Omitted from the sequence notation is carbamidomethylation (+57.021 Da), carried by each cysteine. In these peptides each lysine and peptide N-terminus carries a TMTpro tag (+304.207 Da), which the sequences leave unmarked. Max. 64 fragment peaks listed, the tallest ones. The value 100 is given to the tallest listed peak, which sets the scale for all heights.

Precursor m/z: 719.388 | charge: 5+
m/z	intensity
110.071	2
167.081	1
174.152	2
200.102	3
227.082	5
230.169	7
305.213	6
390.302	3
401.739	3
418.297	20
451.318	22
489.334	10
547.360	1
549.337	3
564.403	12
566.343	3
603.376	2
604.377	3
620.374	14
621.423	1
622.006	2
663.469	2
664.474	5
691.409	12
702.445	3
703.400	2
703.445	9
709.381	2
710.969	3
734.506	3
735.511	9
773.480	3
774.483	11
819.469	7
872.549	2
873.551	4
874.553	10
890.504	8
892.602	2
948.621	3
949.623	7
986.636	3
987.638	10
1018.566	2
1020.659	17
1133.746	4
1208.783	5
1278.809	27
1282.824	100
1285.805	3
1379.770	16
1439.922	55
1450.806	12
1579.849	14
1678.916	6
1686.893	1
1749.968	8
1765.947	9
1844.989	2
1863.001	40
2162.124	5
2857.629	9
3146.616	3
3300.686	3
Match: MLAAQAQLATQGGGQPSVEAPAAPRPTATQLTR [high, 90%]
Share of listed intensity explained: 27%
Backbone bonds with an ion: 13 of 32
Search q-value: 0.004
Source protein: Mitochondrial glutamate carrier 1 (Slc25a22, A0A0G2K5L2)
Peak annotations: 305.213 is tag ion, 549.337 is b2+, 620.374 is b3+, 691.409 is b4+, 819.469 is b5+, 890.504 is b6+, 1018.566 is b7+, 1379.770 is y13+, 1450.806 is y14+, 1579.849 is y15+, 1678.916 is y16+, 1765.947 is y17+, 1844.989 is y18-H2O+, 1863.001 is y18+, 2162.124 is y22+

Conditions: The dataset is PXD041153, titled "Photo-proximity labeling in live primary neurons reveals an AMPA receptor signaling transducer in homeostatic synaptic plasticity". The material is from Rattus norvegicus. Recorded for this sample: material: primary neurons. Protease: trypsin. Note that the instrument was Orbitrap Exploris 480. Note that fragments of known charge are reported as if singly charged.